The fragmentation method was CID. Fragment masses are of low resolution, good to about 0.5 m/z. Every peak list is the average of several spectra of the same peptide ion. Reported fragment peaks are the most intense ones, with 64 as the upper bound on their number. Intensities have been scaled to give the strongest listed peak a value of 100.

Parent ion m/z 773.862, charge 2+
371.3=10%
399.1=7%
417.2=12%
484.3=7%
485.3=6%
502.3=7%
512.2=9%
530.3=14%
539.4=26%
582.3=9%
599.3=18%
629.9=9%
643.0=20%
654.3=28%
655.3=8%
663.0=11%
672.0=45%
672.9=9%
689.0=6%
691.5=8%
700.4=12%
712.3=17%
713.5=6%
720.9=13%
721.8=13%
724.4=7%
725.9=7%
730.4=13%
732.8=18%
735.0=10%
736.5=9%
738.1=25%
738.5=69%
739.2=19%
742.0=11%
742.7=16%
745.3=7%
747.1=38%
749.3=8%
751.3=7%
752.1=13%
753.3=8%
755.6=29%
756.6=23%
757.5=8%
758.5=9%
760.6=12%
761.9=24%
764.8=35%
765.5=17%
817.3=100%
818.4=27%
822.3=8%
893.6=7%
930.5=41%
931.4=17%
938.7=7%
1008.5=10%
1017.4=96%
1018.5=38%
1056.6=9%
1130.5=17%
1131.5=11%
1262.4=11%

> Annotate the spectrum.
y4 539.4 | y5 +D 654.3 | y6 +Y 817.3 | y7 +I 930.5 | y8 +S 1017.4 | y9 +L 1130.5 | y11++ +PD 672.0 | y12++ +G 700.4 | b4 417.2 | b5 +L 530.3 | b7 +SI 730.4 | b8 +Y 893.6 | b9 +D 1008.5 | y12-H2O++ 691.5 | b4-H2O 399.1 | b5-H2O 512.2 | b6-H2O 599.3 | b7-H2O 712.3 | a5 502.3 | p-H2O++ 764.8 | y5 M+1 655.3 | y6 M+1 818.4 | y7 M+1 931.4 | y8 M+1 1018.5 | y9 M+1 1131.5

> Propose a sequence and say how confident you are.
FGPDLSIYDYNSR
P(correct): 0.99

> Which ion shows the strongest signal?
m/z 817.3: y6, the last 6 residues (YDYNSR), charge 1+.